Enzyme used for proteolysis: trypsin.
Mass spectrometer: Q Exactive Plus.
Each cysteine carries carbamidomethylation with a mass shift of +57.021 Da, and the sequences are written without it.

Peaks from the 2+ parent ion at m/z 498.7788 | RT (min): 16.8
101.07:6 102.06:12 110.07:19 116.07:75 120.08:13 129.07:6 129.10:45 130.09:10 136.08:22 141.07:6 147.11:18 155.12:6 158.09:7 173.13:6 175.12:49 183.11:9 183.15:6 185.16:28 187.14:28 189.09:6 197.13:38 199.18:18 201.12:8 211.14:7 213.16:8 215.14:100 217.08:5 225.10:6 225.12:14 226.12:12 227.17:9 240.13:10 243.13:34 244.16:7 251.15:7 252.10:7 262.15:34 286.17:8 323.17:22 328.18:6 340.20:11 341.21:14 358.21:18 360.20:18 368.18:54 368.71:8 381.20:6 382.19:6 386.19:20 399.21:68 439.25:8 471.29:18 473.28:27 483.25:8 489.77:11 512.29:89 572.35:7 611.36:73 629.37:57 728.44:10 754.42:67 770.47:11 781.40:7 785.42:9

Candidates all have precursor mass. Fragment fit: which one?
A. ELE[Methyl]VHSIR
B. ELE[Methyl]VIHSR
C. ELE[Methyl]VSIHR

B: ELE[Methyl]VIHSR. In terms of matched b and y ions, the counts are 6 for A, 8 for B and 6 for C.

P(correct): 90%
Explained peaks: 102.06 is a1, 110.07 is imm. H, 158.09 is y1-NH3, 175.12 is y1, 185.16 is VI-CO internal, 213.16 is VI internal, 215.14 is a2, 225.10 is HS internal, 225.12 is b2-H2O, 243.13 is b2, 251.15 is IH internal, 262.15 is y2, 368.18 is b3-H2O, 368.71 is y6-H2O++, 381.20 is y3-H2O, 382.19 is y3-NH3, 386.19 is b3, 399.21 is y3, 489.77 is precursor-H2O++, 512.29 is y4, 611.36 is y5, 754.42 is y6